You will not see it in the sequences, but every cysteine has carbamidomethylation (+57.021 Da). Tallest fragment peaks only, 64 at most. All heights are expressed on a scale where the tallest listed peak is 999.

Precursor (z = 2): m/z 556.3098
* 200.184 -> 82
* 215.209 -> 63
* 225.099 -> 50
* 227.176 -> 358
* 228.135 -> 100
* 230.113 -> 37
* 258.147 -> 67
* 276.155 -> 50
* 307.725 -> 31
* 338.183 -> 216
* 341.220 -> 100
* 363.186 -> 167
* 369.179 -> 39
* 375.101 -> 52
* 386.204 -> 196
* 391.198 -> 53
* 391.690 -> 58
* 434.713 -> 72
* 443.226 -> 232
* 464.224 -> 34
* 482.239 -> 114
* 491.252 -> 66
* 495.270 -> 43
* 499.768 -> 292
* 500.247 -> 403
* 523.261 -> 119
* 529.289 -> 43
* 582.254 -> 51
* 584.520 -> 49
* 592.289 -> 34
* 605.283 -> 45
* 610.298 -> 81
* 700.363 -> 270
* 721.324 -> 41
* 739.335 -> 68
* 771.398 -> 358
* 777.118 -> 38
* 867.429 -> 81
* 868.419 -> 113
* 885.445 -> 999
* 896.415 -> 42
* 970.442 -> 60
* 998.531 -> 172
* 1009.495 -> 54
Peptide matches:
- LLNAK[+72.0211]HSEK | 90%
Formula: C48H82N14O16 | Calculated mass: 1110.6033 Da | Mass error: +1.6 ppm | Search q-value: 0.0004 | From protein: UPF0547 protein C16orf87 (C16orf87, Q6PH81) | Residues: 41-49 | Protein's organism: Homo sapiens | Precursor neutral mass: 1110.605 Da
Annotation: 276.155 y2, 363.186 y3, 500.247 y4, 700.363 y5, 771.398 y6, 386.204 y6++, 885.445 y7, 443.226 y7++, 998.531 y8, 499.768 y8++, 227.176 b2, 341.220 b3, 258.147 y2-H2O, 482.239 y4-H2O, 867.429 y7-H2O, 868.419 y7-NH3, 434.713 y7-NH3++, 491.252 y8-NH3++, 225.099 int(HS), 228.135 int(LN), 338.183 int(K[+72.0211]H), 523.261 int(NAK[+72.0211]H)

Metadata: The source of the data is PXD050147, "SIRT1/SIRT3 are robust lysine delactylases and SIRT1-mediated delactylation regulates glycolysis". Material from Homo sapiens was analysed. The sample: strain: HepG2; material: cells; health: hepatoblastoma; genotype: SIRT1 knockout; extract: lysine lactylation peptide enrichment (pan anti-Kla). Digestion was done with trypsin. Spectra were acquired by HCD fragmentation; the instrument was Q Exactive HF.